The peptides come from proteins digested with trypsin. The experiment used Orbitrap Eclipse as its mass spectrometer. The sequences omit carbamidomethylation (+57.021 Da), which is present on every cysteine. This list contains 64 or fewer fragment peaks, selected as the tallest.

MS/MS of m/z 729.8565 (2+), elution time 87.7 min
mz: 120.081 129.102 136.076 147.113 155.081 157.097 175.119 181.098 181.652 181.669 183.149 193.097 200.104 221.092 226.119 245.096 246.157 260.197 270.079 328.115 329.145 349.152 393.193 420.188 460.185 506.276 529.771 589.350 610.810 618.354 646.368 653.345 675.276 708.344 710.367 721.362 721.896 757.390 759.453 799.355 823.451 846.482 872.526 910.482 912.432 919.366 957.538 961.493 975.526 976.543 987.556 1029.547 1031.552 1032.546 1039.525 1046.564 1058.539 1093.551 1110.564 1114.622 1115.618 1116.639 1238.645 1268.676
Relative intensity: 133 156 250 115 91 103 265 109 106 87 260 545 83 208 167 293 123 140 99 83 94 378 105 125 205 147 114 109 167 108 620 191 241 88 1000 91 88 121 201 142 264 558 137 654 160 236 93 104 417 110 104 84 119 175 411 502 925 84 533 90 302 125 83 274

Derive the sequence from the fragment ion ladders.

Precursor at m/z 729.8565 and 2+, hence neutral mass 1457.698 Da.

In the y series, reading runs from the C-terminus and begins at water plus a proton (19.018):
y1 175.119: +156.101 = R
y2 246.157: +71.038 = A
y3 393.193: +147.036 = M(+15.99)
y4 506.276: +113.083 = L/I
y5 653.345: +147.069 = F
y6 710.367: +57.022 = G
y7 823.451: +113.084 = L/I
y8 910.482: +87.031 = S
y9 1039.525: +129.043 = E
y10 1110.564: +71.039 = A
Mass difference, last y ion to MH+: 348.14 = a gap, not read here

b ladder, read from the N-terminal end, beginning with a proton (1.007):
b2 221.092: +220.085 = a gap consistent with G + Y
b3 349.152: +128.060 = Q
b4 420.188: +71.036 = A

Partial sequence: (220.085 Da)QAESLGFLM(+15.99)AR. Read L as L or I.

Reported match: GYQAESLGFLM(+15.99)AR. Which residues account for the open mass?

The gap of 220.085 is GY, calculated 220.085.
The peptide's calculated mass is 1457.697 Da.

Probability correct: 99%
Matched peaks: 120.081 F immonium, 136.076 Y immonium, 175.119 y1, 193.097 a2, 221.092 b2, 246.157 y2, 329.145 internal QAE, 349.152 b3, 393.193 y3, 420.188 b4, 506.276 y4, 589.350 y5-CH4SO, 610.810 y11-H2O^2+, 646.368 y6-CH4SO, 653.345 y5, 710.367 y6, 759.453 y7-CH4SO, 823.451 y7, 846.482 y8-CH4SO, 910.482 y8, 975.526 y9-CH4SO, 1039.525 y9, 1046.564 y10-CH4SO, 1110.564 y10